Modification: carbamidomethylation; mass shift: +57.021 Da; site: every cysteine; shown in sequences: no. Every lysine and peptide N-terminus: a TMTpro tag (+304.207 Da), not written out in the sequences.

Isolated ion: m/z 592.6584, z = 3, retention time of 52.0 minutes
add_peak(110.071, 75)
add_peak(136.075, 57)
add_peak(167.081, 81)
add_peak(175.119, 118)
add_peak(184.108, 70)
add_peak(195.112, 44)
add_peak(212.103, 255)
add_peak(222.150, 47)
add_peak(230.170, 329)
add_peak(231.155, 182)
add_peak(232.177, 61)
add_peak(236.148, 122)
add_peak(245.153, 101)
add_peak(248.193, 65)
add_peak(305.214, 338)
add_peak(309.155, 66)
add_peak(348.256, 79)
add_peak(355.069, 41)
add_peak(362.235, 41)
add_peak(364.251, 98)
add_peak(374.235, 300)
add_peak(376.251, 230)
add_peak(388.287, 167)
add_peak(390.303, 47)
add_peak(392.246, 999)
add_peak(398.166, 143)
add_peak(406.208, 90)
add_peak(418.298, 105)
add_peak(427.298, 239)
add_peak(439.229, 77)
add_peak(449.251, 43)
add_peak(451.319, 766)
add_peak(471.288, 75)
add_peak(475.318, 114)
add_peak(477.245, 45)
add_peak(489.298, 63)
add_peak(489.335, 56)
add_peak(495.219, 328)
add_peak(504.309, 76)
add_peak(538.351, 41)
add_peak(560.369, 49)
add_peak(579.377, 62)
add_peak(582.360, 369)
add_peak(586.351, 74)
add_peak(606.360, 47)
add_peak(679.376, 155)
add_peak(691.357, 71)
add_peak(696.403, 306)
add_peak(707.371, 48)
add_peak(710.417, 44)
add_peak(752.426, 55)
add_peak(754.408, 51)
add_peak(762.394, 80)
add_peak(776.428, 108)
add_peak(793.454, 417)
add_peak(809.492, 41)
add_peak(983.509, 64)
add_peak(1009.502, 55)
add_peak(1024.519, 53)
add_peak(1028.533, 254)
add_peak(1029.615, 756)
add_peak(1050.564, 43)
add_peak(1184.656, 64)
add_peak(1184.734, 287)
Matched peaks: 305.21 is whole tag | 309.16 is internal-PPN | 364.25 is a1 | 392.25 is b1 | 398.17 is internal-PNAD | 406.21 is internal-PPPN | 451.32 is y1 | 471.29 is b2-H2O | 477.25 is internal-PPPNA | 489.30 is b2 | 495.22 is internal-PPNAD | 582.36 is y2 | 586.35 is b3 | 679.38 is y3-NH3 | 696.40 is y3 | 776.43 is y4-NH3 | 793.45 is y4 | 983.51 is b7
Matches:
  SPPPNADPNMK (99%)
Modified residues: only the fixed ones | Error: +0.0 ppm | Bonds covered: 7 of 10 | Species: Mus musculus | Stretches of unproven order: P4-D7

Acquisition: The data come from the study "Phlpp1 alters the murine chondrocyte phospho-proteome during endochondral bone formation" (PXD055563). The origin of the sample is Mus musculus. Proteolytic enzyme: trypsin. What were the spectra measured on? Orbitrap Fusion Lumos.